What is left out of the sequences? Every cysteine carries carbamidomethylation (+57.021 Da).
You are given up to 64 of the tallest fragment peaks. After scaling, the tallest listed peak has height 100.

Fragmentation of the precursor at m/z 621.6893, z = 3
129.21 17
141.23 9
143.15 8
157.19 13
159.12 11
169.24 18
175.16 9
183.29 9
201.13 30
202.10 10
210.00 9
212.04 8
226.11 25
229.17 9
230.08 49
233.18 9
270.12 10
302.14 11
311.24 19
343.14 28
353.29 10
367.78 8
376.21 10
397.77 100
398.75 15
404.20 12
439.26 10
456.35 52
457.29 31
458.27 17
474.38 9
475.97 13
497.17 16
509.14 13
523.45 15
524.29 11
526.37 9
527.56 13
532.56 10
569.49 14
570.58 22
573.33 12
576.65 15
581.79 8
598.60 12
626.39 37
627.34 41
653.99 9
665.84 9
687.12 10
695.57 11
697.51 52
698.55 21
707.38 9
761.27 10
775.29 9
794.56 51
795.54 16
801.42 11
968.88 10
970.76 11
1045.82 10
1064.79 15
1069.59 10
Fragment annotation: y1 +R at 175.16 | y4 +PAI at 456.35 | y5 +L at 569.49 | y6 +G at 626.39 | y7 +A at 697.51 | y8 +P at 794.56 | y8++ at 397.77 | y11++ +PAT at 532.56 | y12++ +V at 581.79 | y15++ +MVK at 761.27 | b2 +DN at 230.08 | b3 +L at 343.14 | b4 +M at 474.38 | b5 +V at 573.33 | b10 at 1069.59 | y1-H2O at 157.19 | b2-H2O at 212.04 | y14++ or b14-H2O++ at 695.57 | y7 iso1 at 698.55 | y8 iso1 at 795.54
Match: DNLMVKVPATPAGLPAIR
Reliability: confident
Alternatives: -
PTMs: none | Monoisotopic mass: 1862.0448 Da | Matched intensity: 46% | Bond coverage: 12 of 17 | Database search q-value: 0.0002 | Protein's organism: Methylorubrum extorquens | Precursor neutral mass: 1862.046 Da | Stretches of unproven order: D1-N2, P8-T10, P15-I17

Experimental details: Sample organism: Methylorubrum extorquens PA1. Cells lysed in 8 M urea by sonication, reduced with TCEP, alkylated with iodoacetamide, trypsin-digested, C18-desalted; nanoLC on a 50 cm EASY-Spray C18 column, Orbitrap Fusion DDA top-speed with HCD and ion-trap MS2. The sample: strain: PA1; material: bacterial cells. Protein digestion was performed with trypsin. Tandem mass spectra were obtained on Orbitrap Fusion by means of HCD fragmentation. Fragment m/z values are accurate only to about 0.5.